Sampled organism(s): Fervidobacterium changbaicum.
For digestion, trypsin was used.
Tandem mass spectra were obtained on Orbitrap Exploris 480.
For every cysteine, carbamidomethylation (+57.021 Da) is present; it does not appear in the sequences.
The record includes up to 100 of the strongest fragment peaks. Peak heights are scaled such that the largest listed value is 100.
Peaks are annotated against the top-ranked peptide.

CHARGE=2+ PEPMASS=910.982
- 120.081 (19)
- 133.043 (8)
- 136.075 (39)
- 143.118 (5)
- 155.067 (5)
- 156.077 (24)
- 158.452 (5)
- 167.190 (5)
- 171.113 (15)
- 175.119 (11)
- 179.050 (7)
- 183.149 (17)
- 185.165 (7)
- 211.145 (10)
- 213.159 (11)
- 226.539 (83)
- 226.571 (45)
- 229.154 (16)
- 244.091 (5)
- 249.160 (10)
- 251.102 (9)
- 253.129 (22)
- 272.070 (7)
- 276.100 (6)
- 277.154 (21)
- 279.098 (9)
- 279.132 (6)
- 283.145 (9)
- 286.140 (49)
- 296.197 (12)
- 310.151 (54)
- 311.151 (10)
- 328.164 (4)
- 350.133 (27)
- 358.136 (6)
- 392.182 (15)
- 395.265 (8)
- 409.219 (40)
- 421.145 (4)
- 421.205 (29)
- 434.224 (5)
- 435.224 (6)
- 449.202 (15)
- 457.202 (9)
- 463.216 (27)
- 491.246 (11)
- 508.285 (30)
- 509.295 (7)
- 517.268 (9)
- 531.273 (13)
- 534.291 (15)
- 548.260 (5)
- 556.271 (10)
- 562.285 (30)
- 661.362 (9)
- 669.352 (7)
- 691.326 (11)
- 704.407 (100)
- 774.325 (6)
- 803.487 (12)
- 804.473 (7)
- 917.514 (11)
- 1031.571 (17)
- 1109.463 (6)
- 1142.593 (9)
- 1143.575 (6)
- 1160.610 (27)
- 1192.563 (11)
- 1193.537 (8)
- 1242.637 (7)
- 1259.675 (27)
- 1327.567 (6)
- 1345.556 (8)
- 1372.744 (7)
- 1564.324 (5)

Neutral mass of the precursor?
The neutral mass is 1819.949 Da, from (m/z − 1.00728) × 2.

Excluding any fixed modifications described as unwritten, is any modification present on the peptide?
No, none to report.

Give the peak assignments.
156.077 → y1 +H
253.129 → y2 +P
310.151 → y3 +G
409.219 → y4 +V
508.285 → y5 +V
704.407 → y7 +PV
803.487 → y8 +V
917.514 → y9 +N
1031.571 → y10 +N
1160.610 → y11 +E
1259.675 → y12 +V
1372.744 → y13 +L
171.113 → b2 +VA
286.140 → b3 +D
449.202 → b4 +Y
562.285 → b5 +L
661.362 → b6 +V
1142.593 → y11-H2O
1143.575 → y11-NH3
1242.637 → y12-NH3
143.118 → a2
421.205 → a4
534.291 → a5
185.165 → LV-CO internal
213.159 → LV internal
244.091 → EN internal
249.160 → YL-CO internal
251.102 → DY-CO internal
277.154 → YL internal
279.098 → DY internal
296.197 → VPV internal
328.164 → NNV internal
350.133 → ADY internal
358.136 → ENN internal
392.182 → DYL internal
395.265 → VPVV internal
457.202 → VENN internal
463.216 → ADYL internal
136.075 → imm(Y)

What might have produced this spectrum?
VADYLVENNVPVVVGPH
Reliability: 0.99